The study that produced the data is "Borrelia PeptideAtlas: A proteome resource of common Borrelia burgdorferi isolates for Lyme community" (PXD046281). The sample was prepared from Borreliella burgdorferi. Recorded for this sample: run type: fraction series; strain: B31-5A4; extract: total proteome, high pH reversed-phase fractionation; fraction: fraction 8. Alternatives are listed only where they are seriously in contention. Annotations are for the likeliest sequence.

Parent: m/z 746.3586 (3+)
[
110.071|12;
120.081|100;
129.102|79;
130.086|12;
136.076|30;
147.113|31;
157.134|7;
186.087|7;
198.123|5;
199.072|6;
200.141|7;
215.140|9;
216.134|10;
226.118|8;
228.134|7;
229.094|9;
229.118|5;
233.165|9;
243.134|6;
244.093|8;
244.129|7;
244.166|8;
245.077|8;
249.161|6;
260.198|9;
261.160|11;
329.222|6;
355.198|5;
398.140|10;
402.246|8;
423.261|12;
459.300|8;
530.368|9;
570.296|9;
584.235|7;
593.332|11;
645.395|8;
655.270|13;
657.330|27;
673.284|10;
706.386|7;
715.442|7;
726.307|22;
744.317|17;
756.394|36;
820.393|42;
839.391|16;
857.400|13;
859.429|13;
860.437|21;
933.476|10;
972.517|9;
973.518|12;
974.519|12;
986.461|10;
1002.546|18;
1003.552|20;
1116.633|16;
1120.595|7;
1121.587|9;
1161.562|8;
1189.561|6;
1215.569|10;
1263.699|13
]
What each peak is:
m/z 120.081: immonium F
m/z 129.102: y1-H2O
m/z 130.086: y1-NH3
m/z 136.076: immonium Y
m/z 147.113: y1
m/z 186.087: int(AN)
m/z 200.141: int(NL-CO)
m/z 228.134: int(NL)
m/z 229.094: int(NN)
m/z 233.165: int(LF-CO)
m/z 244.093: int(GGE)
m/z 260.198: y2
m/z 261.160: int(LF)
m/z 398.140: int(YSM[Oxidation])
m/z 423.261: y3
m/z 570.296: y4
m/z 584.235: b7-H2O
m/z 593.332: y5-CH4SO
m/z 655.270: b8-H2O
m/z 657.330: y5
m/z 673.284: b8
m/z 726.307: b9-H2O
m/z 744.317: b9
m/z 756.394: y6-CH4SO
m/z 820.393: y6
m/z 839.391: b10-H2O
m/z 857.400: b10
m/z 933.476: y7
m/z 986.461: b11-H2O
m/z 1161.562: y9
m/z 1189.561: b13
m/z 1215.569: y10-NH3
Assignment: AGTGGEEAALFANNLYSM[Oxidation]YIK as its M+1 isotope
Reliability: fairly confident
Modifications: oxidation on M18
Chemical formula: C99H150N24O33S
Calculated mass: 2235.0518 Da
Bonds covered: 12 of 20
Precursor neutral mass: 2236.054 Da (M+1 peak)
Residues whose order the peaks leave open: A1-A8, F11-A12